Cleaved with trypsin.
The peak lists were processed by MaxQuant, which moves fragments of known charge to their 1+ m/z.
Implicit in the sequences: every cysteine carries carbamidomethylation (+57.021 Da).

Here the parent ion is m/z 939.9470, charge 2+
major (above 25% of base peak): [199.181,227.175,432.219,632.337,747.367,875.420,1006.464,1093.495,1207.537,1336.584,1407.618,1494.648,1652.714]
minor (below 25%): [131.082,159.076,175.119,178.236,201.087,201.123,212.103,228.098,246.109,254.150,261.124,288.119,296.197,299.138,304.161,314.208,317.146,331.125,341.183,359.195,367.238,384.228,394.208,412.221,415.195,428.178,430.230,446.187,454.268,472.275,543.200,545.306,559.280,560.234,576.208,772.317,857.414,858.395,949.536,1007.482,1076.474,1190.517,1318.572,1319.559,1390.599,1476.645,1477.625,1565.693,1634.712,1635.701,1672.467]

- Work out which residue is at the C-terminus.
  Arginine, symbol R.

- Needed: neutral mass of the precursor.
  The calculation (m/z − 1.00728) × 2 returns 1877.879 Da.

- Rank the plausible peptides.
  1. LISASAENSMQDSIQER: 99%

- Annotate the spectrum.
  131.082	SA-CO internal
159.076	SA internal
175.119	y1
199.181	a2
201.087	AE internal
201.123	IS internal
227.175	b2
228.098	SAS-H2O internal
246.109	SAS internal
288.119	SAE internal
296.197	b3-H2O
304.161	y2
314.208	b3
317.146	SASA internal
331.125	ENS internal
359.195	ISAS internal
367.238	b4-H2O
415.195	y3-NH3
432.219	y3
454.268	b5-H2O
472.275	b5
545.306	y4
632.337	y5
747.367	y6
857.414	y7-H2O
858.395	y7-NH3
875.420	y7
1006.464	y8
1076.474	y9-NH3
1093.495	y9
1190.517	y10-NH3
1207.537	y10
1318.572	y11-H2O
1319.559	y11-NH3
1336.584	y11
1390.599	y12-NH3
1407.618	y12
1476.645	y13-H2O
1477.625	y13-NH3
1494.648	y13
1565.693	y14
1634.712	y15-H2O
1635.701	y15-NH3
1652.714	y15

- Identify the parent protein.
  RNA polymerase II subunit A C-terminal domain phosphatase (LOC113504842, A0A7E5WSI8, Trichoplusia ni), residues 622 to 638.

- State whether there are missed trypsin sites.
  The peptide contains none.

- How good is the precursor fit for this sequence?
  The calculated m/z comes out at 939.9467, for an error of +0.3 ppm.